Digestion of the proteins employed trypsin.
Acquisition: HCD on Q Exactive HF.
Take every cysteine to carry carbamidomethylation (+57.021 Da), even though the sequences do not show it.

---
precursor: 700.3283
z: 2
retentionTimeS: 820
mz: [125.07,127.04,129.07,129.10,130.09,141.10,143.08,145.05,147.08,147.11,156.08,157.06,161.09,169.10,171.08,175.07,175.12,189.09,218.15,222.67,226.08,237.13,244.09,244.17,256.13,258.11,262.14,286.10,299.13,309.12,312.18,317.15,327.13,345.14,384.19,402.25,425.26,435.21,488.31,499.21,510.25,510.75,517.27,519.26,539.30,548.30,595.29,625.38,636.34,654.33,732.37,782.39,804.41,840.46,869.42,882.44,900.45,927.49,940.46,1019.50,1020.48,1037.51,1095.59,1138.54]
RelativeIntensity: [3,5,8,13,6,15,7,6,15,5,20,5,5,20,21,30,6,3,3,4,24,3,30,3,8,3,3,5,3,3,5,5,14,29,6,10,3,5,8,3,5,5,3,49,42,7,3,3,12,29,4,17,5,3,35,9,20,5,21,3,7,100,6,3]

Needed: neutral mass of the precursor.
Multiplying (m/z − 1.00728) by 2 gives a neutral mass of 1398.642 Da.

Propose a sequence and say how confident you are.
SSSTPASQN[Deamidated]NLRH (0.98)

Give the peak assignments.
y9 1037.51 | y9^2 519.26 | y4 539.30 | y7 869.42 | b3-H2O 244.09 | b2 175.07 | y5 654.33 | b4-H2O 345.14 | y8 940.46 | internal-ST-H2O 171.08 | internal-PA 169.10 | y1 156.08 | y6 782.39 | a2 147.08 | internal-PA-CO 141.10 | internal-PAS 256.13 | y9-NH3 1020.48 | internal-PASQ 384.19 | internal-ST-CO 161.09 | b2-H2O 157.06 | y9-NH3^2 510.75 | y2 312.18 | y9-H2O^2 510.25 | y7^2 435.21 | y3 425.26 | y9-H2O 1019.50 | internal-ST 189.09

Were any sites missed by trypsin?
1, after R12.